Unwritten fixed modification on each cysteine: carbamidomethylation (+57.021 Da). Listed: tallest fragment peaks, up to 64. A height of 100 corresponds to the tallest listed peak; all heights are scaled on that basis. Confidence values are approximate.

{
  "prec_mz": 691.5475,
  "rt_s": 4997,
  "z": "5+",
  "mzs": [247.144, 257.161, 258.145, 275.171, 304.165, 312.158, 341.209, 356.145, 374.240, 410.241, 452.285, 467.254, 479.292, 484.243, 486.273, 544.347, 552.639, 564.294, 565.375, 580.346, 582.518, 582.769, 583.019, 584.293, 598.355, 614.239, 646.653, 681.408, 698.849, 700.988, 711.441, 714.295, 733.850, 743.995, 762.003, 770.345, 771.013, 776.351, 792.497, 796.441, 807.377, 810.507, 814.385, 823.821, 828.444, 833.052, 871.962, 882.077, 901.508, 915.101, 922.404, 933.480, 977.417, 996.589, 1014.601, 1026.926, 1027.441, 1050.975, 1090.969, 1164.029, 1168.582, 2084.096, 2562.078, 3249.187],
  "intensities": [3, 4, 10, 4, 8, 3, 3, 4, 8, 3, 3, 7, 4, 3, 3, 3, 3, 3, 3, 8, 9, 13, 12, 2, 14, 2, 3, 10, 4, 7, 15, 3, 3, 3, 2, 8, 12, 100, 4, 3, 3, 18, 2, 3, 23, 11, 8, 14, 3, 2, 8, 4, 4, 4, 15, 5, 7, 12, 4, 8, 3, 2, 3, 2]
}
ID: LGIQSVIVFGIPEEKDDCGTQAYHDHGIVQK
Assignment confidence: 0.99
Calculated monoisotopic mass: 3452.7035 Da
Mass error: -0.7 ppm
Explained intensity: 67%
Backbone bonds with an ion: 18 of 30
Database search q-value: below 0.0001
Protein match: Delta-aminolevulinic acid dehydratase (hemB, P30950)
Precursor neutral mass: 3452.701 Da
Explained peaks: 275.171 (y2+ +QK), 374.240 (y3+ +V), 544.347 (y5+ +GI), 681.408 (y6+ +H), 341.209 (y6++), 796.441 (y7+ +D), 933.480 (y8+ +H), 467.254 (y8++), 584.293 (y10++ +AY), 698.849 (y12++ +TQ), 807.377 (y14++ +CG), 922.404 (y16++ +DD), 1050.975 (y18++ +EK), 700.988 (y18+++), 743.995 (y19+++ +E), 1164.029 (y20++ +P), 776.351 (y20+++), 833.052 (y22+++ +GI), 882.077 (y23+++ +F), 915.101 (y24+++ +V), 598.355 (b6+), 711.441 (b7+ +I), 810.507 (b8+ +V), 1014.601 (b10+ +FG), 257.161 (y2-H2O+), 258.145 (y2-NH3+), 580.346 (b6-H2O+), 792.497 (b8-H2O+), 996.589 (b10-H2O+), 247.144 (int VF), 304.165 (int VFG), 356.145 (int PEE), 484.243 (int PEEK), 714.295 (int PEEKDD)

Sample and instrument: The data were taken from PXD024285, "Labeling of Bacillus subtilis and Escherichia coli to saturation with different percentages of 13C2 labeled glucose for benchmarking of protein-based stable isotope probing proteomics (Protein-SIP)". The study's record names Escherichia coli and Bacillus subtilis subsp. subtilis 6051-HGW. Conditions of this sample: strain: ATCC 6051; material: cells; medium: Bacillus minimal medium with glucose; treatment: glucose-2-13C labeling; dose: 0% 13C2 glucose (natural abundance). Proteolysis was carried out with trypsin. The peptide ions were fragmented by HCD; the mass spectrometer was Q Exactive Plus.